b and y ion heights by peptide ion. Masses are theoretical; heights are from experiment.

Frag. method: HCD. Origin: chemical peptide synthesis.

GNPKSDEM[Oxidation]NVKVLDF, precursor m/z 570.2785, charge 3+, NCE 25
166.09|100 (y1)
172.07|37 (b2)
269.12|1 (b3)
281.11|50 (y2)
394.20|4 (y3)
438.18|4 (b8++)
491.26|3 (y8++)
493.27|3 (y4)
495.20|6 (b9++)
544.74|4 (b10++)
599.28|5 (b6)
608.78|3 (b11++)
621.36|30 (y5)
656.81|2 (y11++)
658.32|26 (b12++)
714.86|27 (b13++)
720.43|6 (y6)
720.86|4 (y12++)
728.32|8 (b7)
769.38|70 (y13++)
772.37|98 (b14++)
834.47|10 (y7)
875.36|3 (b8)
989.40|5 (b9)
1088.47|9 (b10)

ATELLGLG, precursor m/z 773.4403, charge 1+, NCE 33
173.09|24 (b2)
189.12|11 (y2)
246.14|7 (y3)
302.13|100 (b3)
359.23|11 (y4)
415.22|88 (b4)
528.30|12 (b5)
585.32|27 (b6)
698.41|4 (b7)

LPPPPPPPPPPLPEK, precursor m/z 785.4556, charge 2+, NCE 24
211.14|7 (b2)
308.20|4 (b3)
373.21|5 (y3)
405.25|2 (b4)
486.29|2 (y4)
534.81|3 (y10++)
583.34|23 (y5)
599.36|1 (b6)
631.86|17 (y12++)
680.40|100 (y6)
728.91|32 (y14++)
793.46|2 (b8)
971.56|3 (y9)
987.57|1 (b10)
1068.61|4 (y10)
1165.66|7 (y11)
1262.71|4 (y12)
1359.77|5 (y13)

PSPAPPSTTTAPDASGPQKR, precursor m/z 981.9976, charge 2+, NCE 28
175.12|4 (y1)
185.09|2 (b2)
353.18|14 (b4)
450.23|4 (b5)
743.42|9 (y7)
805.91|100 (y16++)
841.43|2 (y17++)
889.96|46 (y18++)
933.47|10 (y19++)
955.50|7 (y9)
1008.50|3 (b11)
1026.53|2 (y10)
1127.58|2 (y11)
1220.58|4 (b13)
1228.63|2 (y12)
1513.76|4 (y15)
1610.81|8 (y16)

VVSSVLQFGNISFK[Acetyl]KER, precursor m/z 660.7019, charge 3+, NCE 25
199.14|13 (b2)
286.18|1 (b3)
472.28|1 (b5)
560.81|2 (y9++)
634.34|5 (y10++)
698.37|12 (y11++)
754.91|26 (y12++)
804.45|6 (y13++)
836.46|1 (y6)
847.96|8 (y14++)
891.48|100 (y15++)
941.02|8 (y16++)

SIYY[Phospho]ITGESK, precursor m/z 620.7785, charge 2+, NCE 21
147.11|1 (y1)
201.12|25 (b2)
234.14|5 (y2)
363.19|2 (y3)
364.19|6 (b3)
420.21|9 (y4)
520.72|100 (y8++)
577.26|4 (y9++)
607.22|7 (b4)
634.34|8 (y6)
720.30|4 (b5)
821.35|3 (b6)
877.37|18 (y7)
878.37|4 (b7)
1007.41|3 (b8)
1040.43|64 (y8)

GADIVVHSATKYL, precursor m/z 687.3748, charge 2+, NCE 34
129.07|24 (b2)
132.10|5 (y1)
244.09|100 (b3)
295.17|53 (y2)
357.18|60 (b4)
410.22|11 (y7++)
423.26|13 (y3)
456.25|37 (b5)
459.76|4 (y8++)
509.29|4 (y9++)
524.31|5 (y4)
540.30|1 (b11++)
555.31|12 (b6)
565.83|3 (y10++)
621.83|10 (b12++)
623.35|3 (y11++)
682.38|13 (y6)
692.37|18 (b7)
779.40|12 (b8)
819.44|25 (y7)
850.44|13 (b9)
918.50|17 (y8)
951.49|21 (b10)
1017.57|13 (y9)
1079.58|12 (b11)
1130.66|2 (y10)
1245.68|2 (y11)

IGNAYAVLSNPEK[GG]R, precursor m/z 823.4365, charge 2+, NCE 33
171.11|5 (b2)
175.12|12 (y1)
285.16|26 (b3)
356.19|18 (b4)
417.26|17 (y2)
519.26|8 (b5)
590.29|8 (b6)
643.35|41 (y4)
689.36|6 (b7)
757.40|28 (y5)
802.45|2 (b8)
844.43|84 (y6)
889.48|3 (b9)
957.51|100 (y7)
1056.58|73 (y8)
1127.62|90 (y9)
1290.68|44 (y10)
1361.72|7 (y11)
1532.78|2 (y13)